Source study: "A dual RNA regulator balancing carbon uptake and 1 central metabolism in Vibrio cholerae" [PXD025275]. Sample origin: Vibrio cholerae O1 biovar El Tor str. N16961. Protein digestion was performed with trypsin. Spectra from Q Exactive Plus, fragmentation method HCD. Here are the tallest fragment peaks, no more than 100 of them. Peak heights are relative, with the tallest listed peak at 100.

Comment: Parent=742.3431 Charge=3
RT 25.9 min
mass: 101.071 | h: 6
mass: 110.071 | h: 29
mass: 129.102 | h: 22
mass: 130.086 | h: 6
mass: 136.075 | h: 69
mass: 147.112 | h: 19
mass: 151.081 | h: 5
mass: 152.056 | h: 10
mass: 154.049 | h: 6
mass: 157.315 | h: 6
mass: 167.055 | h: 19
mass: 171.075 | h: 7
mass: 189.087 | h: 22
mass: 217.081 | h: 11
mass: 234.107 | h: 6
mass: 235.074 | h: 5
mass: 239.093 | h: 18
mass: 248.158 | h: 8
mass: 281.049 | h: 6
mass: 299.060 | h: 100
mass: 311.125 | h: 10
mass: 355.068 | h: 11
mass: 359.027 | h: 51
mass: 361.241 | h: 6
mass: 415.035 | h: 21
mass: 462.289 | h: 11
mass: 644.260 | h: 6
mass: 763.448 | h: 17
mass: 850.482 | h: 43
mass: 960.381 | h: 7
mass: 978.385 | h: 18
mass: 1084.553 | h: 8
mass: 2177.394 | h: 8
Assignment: TDQDSKDSTYSM(ox)SSTLTLTK
Probability correct: 90%
Mods: oxidation on M12
Formula: C90H149N23O40S
Calculated monoisotopic mass: 2224.0053 Da
Share of listed intensity explained: 47%
Neutral mass: 2224.007 Da
Cleavage: one end was not made by the enzyme
What each peak is: Imm-Y (136.075); y8 (850.482); a2 (189.087); y1-H2O (129.102); y1 (147.112); b9 (978.385); y7 (763.448); b2 (217.081); y4 (462.289); y10 (1084.553); y2 (248.158); b9-H2O (960.381); Imm-Q (101.071); y1-NH3 (130.086); y3 (361.241); internal SM(ox) (235.074)